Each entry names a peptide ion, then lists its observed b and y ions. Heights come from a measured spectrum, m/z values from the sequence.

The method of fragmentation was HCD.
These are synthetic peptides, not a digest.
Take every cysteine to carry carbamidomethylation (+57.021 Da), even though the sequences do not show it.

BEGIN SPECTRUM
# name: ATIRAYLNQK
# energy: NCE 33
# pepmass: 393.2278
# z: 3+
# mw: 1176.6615
147.113 / 0.812 [y(1)]
173.092 / 0.474 [b(2)]
195.111 / 0.102 [y(3)++]
221.642 / 0.042 [b(4)++]
251.653 / 0.013 [y(4)++]
257.161 / 0.526 [b(5)++]
275.171 / 0.334 [y(2)]
389.214 / 0.520 [y(3)]
442.277 / 0.315 [b(4)]
446.754 / 0.204 [y(7)++]
452.256 / 0.113 [b(8)++]
502.298 / 0.341 [y(4)]
503.296 / 1.000 [y(8)++]
513.314 / 0.172 [b(5)]
553.819 / 0.638 [y(9)++]
665.362 / 0.075 [y(5)]
676.378 / 0.196 [b(6)]
736.399 / 0.096 [y(6)]
789.462 / 0.052 [b(7)]
892.500 / 0.039 [y(7)]
END SPECTRUM

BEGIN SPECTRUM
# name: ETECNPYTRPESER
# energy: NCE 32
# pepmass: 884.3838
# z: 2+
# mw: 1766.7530
175.119 / 0.866 [y(1)]
231.098 / 0.080 [b(2)]
304.162 / 0.084 [y(2)]
360.140 / 0.082 [b(3)]
391.194 / 0.678 [y(3)]
567.781 / 0.518 [y(9)++]
617.289 / 0.594 [y(5)]
624.802 / 0.136 [y(10)++]
634.214 / 0.102 [b(5)]
704.817 / 0.830 [y(11)++]
769.339 / 0.083 [y(12)++]
819.862 / 1.000 [y(13)++]
874.438 / 0.062 [y(7)]
1134.554 / 0.053 [y(9)]
1151.479 / 0.203 [b(9)]
1377.574 / 0.246 [b(11)]
1593.649 / 0.393 [b(13)]
END SPECTRUM

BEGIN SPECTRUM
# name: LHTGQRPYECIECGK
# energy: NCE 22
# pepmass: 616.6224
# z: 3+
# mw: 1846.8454
147.113 / 0.007 [y(1)]
204.134 / 0.011 [y(2)]
251.150 / 0.415 [b(2)]
347.193 / 0.013 [b(6)++]
352.198 / 0.057 [b(3)]
364.165 / 0.035 [y(3)]
493.208 / 0.008 [y(4)]
537.278 / 0.005 [b(5)]
541.773 / 0.010 [b(9)++]
578.244 / 0.006 [y(9)++]
606.292 / 0.006 [y(5)]
621.788 / 0.012 [b(10)++]
656.295 / 0.010 [y(10)++]
678.330 / 0.009 [b(11)++]
720.324 / 0.012 [y(11)++]
742.851 / 0.024 [b(12)++]
748.835 / 0.188 [y(12)++]
766.322 / 0.011 [y(6)]
799.359 / 1.000 [y(13)++]
822.867 / 0.006 [b(13)++]
851.377 / 0.012 [b(14)++]
867.888 / 0.013 [y(14)++]
1155.481 / 0.008 [y(9)]
END SPECTRUM

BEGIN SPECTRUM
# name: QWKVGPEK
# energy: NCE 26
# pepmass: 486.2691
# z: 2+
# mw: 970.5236
147.113 / 0.325 [y(1)]
276.155 / 0.040 [y(2)]
315.145 / 0.081 [b(2)]
329.200 / 0.113 [y(6)++]
373.208 / 0.128 [y(3)]
413.216 / 0.311 [b(7)++]
422.240 / 0.093 [y(7)++]
430.230 / 1.000 [y(4)]
529.298 / 0.580 [y(5)]
542.309 / 0.031 [b(4)]
599.330 / 0.012 [b(5)]
657.393 / 0.550 [y(6)]
825.425 / 0.131 [b(7)]
843.472 / 0.132 [y(7)]
END SPECTRUM

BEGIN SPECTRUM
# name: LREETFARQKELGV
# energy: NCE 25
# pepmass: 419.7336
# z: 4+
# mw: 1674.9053
118.086 / 0.076 [y(1)]
135.600 / 0.005 [b(2)++]
175.108 / 0.070 [y(2)]
200.121 / 0.021 [b(3)++]
264.642 / 0.075 [b(4)++]
270.192 / 0.095 [b(2)]
288.192 / 0.023 [y(3)]
315.166 / 0.063 [b(5)++]
349.870 / 0.035 [y(9)+++]
383.552 / 0.026 [y(10)+++]
399.235 / 0.149 [b(3)]
417.234 / 0.009 [y(4)]
450.767 / 0.557 [y(8)++]
463.581 / 0.033 [b(11)+++]
520.283 / 0.093 [b(13)+++]
521.614 / 0.408 [y(13)+++]
524.301 / 1.000 [y(9)++]
528.278 / 0.266 [b(4)]
545.329 / 0.008 [y(5)]
574.825 / 0.438 [y(10)++]
629.325 / 0.127 [b(5)]
630.346 / 0.067 [b(10)++]
639.346 / 0.028 [y(11)++]
673.388 / 0.007 [y(6)]
694.868 / 0.033 [b(11)++]
703.867 / 0.020 [y(12)++]
776.394 / 0.007 [b(6)]
END SPECTRUM

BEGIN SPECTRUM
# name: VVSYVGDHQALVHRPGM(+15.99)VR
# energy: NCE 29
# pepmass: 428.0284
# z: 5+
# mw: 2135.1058
175.119 / 0.039 [y(1)]
199.144 / 0.105 [b(2)]
434.732 / 0.080 [y(7)++]
472.926 / 0.217 [y(12)+++]
484.266 / 0.082 [y(8)++]
511.269 / 0.070 [y(13)+++]
530.276 / 0.568 [y(14)+++]
540.808 / 0.060 [y(9)++]
563.298 / 1.000 [y(15)+++]
575.297 / 0.047 [y(5)]
576.327 / 0.172 [y(10)++]
585.301 / 0.057 [b(11)++]
617.653 / 0.180 [y(16)+++]
640.356 / 0.175 [y(11)++]
646.664 / 0.187 [y(17)+++]
708.886 / 0.031 [y(12)++]
766.399 / 0.024 [y(13)++]
794.910 / 0.110 [y(14)++]
844.444 / 0.041 [y(15)++]
END SPECTRUM

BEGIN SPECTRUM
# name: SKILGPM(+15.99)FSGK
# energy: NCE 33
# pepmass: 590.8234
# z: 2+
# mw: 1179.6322
147.113 / 0.052 [y(1)]
204.134 / 0.065 [y(2)]
216.134 / 1.000 [b(2)]
291.166 / 0.135 [y(3)]
329.218 / 0.633 [b(3)]
341.665 / 0.008 [y(6)++]
370.176 / 0.013 [y(7)++]
426.718 / 0.016 [y(8)++]
438.235 / 0.159 [y(4)]
442.302 / 0.184 [b(4)]
499.324 / 0.053 [b(5)]
547.307 / 0.040 [y(10)++]
682.323 / 0.332 [y(6)]
739.344 / 0.923 [y(7)]
743.412 / 0.013 [b(7)]
852.428 / 0.827 [y(8)]
890.480 / 0.009 [b(8)]
965.512 / 0.467 [y(9)]
END SPECTRUM

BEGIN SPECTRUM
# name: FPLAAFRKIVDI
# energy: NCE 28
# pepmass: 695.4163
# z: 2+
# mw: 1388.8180
132.102 / 0.044 [y(1)]
245.128 / 0.309 [b(2)]
247.129 / 0.081 [y(2)]
346.197 / 0.053 [y(3)]
358.213 / 0.151 [b(3)]
429.250 / 0.184 [b(4)]
466.279 / 0.078 [b(8)++]
500.287 / 0.064 [b(5)]
516.814 / 0.044 [y(9)++]
522.821 / 0.314 [b(9)++]
572.355 / 0.703 [b(10)++]
573.356 / 0.144 [y(10)++]
587.376 / 0.031 [y(5)]
621.882 / 1.000 [y(11)++]
629.869 / 0.911 [b(11)++]
743.477 / 0.048 [y(6)]
803.456 / 0.033 [b(7)]
890.546 / 0.139 [y(7)]
931.551 / 0.085 [b(8)]
961.583 / 0.232 [y(8)]
1032.620 / 0.327 [y(9)]
1044.635 / 0.090 [b(9)]
1143.704 / 0.040 [b(10)]
1145.704 / 0.274 [y(10)]
1242.757 / 0.034 [y(11)]
END SPECTRUM

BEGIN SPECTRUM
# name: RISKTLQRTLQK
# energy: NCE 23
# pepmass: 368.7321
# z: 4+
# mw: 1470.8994
147.113 / 0.141 [y(1)]
243.163 / 0.060 [b(4)++]
270.192 / 0.186 [b(2)]
275.171 / 0.025 [y(2)]
293.687 / 0.136 [b(5)++]
296.187 / 0.047 [y(7)+++]
323.206 / 0.029 [y(5)++]
328.542 / 0.030 [b(8)+++]
329.870 / 0.165 [y(8)+++]
350.229 / 0.024 [b(6)++]
357.224 / 0.403 [b(3)]
362.224 / 0.050 [b(9)+++]
372.568 / 0.025 [y(9)+++]
387.235 / 0.561 [y(6)++]
399.919 / 0.101 [b(10)+++]
401.579 / 0.029 [y(10)+++]
442.605 / 0.367 [b(11)+++]
443.777 / 1.000 [y(7)++]
485.319 / 0.731 [b(4)]
489.303 / 0.025 [y(4)]
492.309 / 0.018 [b(8)++]
494.301 / 0.935 [y(8)++]
542.833 / 0.036 [b(9)++]
558.348 / 0.047 [y(9)++]
586.367 / 0.025 [b(5)]
599.375 / 0.144 [b(10)++]
601.864 / 0.032 [y(10)++]
773.463 / 0.040 [y(6)]
886.547 / 0.016 [y(7)]
END SPECTRUM

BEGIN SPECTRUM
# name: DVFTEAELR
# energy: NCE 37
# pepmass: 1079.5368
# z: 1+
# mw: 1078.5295
175.119 / 0.973 [y(1)]
215.103 / 0.577 [b(2)]
288.203 / 1.000 [y(2)]
362.171 / 0.370 [b(3)]
417.246 / 0.072 [y(3)]
463.219 / 0.261 [b(4)]
488.283 / 0.567 [y(4)]
592.261 / 0.104 [b(5)]
617.325 / 0.112 [y(5)]
663.298 / 0.149 [b(6)]
718.373 / 0.080 [y(6)]
792.341 / 0.041 [b(7)]
865.441 / 0.070 [y(7)]
964.510 / 0.618 [y(8)]
END SPECTRUM

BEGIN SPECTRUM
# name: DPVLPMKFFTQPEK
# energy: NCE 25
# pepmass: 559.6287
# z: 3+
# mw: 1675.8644
147.113 / 0.023 [y(1)]
213.087 / 0.101 [b(2)]
301.661 / 0.002 [y(5)++]
312.155 / 0.298 [b(3)]
373.208 / 0.076 [y(3)]
375.195 / 0.003 [y(6)++]
391.217 / 0.002 [b(7)++]
425.239 / 0.138 [b(4)]
448.729 / 0.012 [y(7)++]
464.752 / 0.008 [b(8)++]
501.267 / 0.012 [y(4)]
512.777 / 0.039 [y(8)++]
522.292 / 0.008 [b(5)]
538.286 / 0.009 [b(9)++]
578.297 / 0.032 [y(9)++]
602.314 / 0.068 [y(5)]
626.823 / 1.000 [y(10)++]
653.333 / 0.013 [b(6)]
683.365 / 0.482 [y(11)++]
732.900 / 0.238 [y(12)++]
749.383 / 0.061 [y(6)]
781.426 / 0.021 [y(13)++]
781.428 / 0.021 [b(7)]
896.451 / 0.071 [y(7)]
928.496 / 0.009 [b(8)]
1024.546 / 0.024 [y(8)]
1155.587 / 0.009 [y(9)]
1252.639 / 0.013 [y(10)]
END SPECTRUM

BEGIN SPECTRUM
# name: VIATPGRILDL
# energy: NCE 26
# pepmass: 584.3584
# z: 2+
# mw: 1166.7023
132.102 / 0.029 [y(1)]
213.160 / 0.759 [b(2)]
247.129 / 0.086 [y(2)]
284.197 / 0.299 [b(3)]
360.213 / 0.008 [y(3)]
385.245 / 0.217 [b(4)]
392.240 / 0.247 [y(7)++]
404.756 / 0.009 [b(8)++]
442.764 / 0.082 [y(8)++]
461.298 / 0.007 [b(9)++]
473.297 / 0.003 [y(4)]
478.282 / 0.009 [y(9)++]
482.297 / 0.003 [b(5)]
518.811 / 0.013 [b(10)++]
534.824 / 0.012 [y(10)++]
686.420 / 0.031 [y(6)]
695.420 / 0.008 [b(7)]
783.472 / 0.911 [y(7)]
808.504 / 0.019 [b(8)]
884.520 / 0.257 [y(8)]
921.588 / 0.050 [b(9)]
955.557 / 1.000 [y(9)]
1036.615 / 0.021 [b(10)]
1068.641 / 0.031 [y(10)]
END SPECTRUM

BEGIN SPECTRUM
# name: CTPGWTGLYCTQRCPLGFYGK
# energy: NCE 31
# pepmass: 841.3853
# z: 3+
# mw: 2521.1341
147.113 / 0.037 [y(1)]
204.134 / 0.185 [y(2)]
262.086 / 0.372 [b(2)]
367.198 / 0.272 [y(3)]
416.160 / 0.027 [b(4)]
514.266 / 0.049 [y(4)]
571.287 / 0.228 [y(5)]
743.850 / 0.045 [y(12)++]
781.424 / 0.133 [y(7)]
825.382 / 0.187 [y(13)++]
881.924 / 0.044 [y(14)++]
910.435 / 0.449 [y(15)++]
941.455 / 0.036 [y(8)]
960.958 / 0.531 [y(16)++]
1053.998 / 0.237 [y(17)++]
1082.509 / 0.274 [y(18)++]
1097.556 / 0.042 [y(9)]
1131.035 / 1.000 [y(19)++]
END SPECTRUM

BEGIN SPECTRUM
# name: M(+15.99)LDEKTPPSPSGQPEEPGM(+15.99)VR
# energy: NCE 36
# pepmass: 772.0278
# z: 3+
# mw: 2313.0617
175.119 / 0.168 [y(1)]
261.127 / 0.307 [b(2)]
274.187 / 0.074 [y(2)]
288.152 / 0.075 [y(5)++]
376.154 / 0.210 [b(3)]
416.199 / 0.038 [b(7)++]
421.223 / 0.014 [y(3)]
464.726 / 0.016 [b(8)++]
465.721 / 0.379 [y(8)++]
478.244 / 0.071 [y(4)]
505.196 / 0.163 [b(4)]
508.242 / 0.011 [b(9)++]
558.261 / 0.056 [y(10)++]
575.297 / 1.000 [y(5)]
600.284 / 0.023 [b(11)++]
633.291 / 0.163 [b(5)]
650.304 / 0.049 [y(12)++]
704.340 / 0.413 [y(6)]
734.339 / 0.440 [b(6)]
742.346 / 0.012 [y(14)++]
790.872 / 0.148 [y(15)++]
831.392 / 0.049 [b(7)]
833.382 / 0.245 [y(7)]
930.435 / 0.949 [y(8)]
1015.477 / 0.124 [b(9)]
1058.494 / 0.020 [y(9)]
1115.515 / 0.059 [y(10)]
1202.547 / 0.038 [y(11)]
1256.583 / 0.024 [b(12)]
1299.600 / 0.029 [y(12)]
1384.641 / 0.013 [b(13)]
1386.632 / 0.018 [y(13)]
1483.685 / 0.020 [y(14)]
END SPECTRUM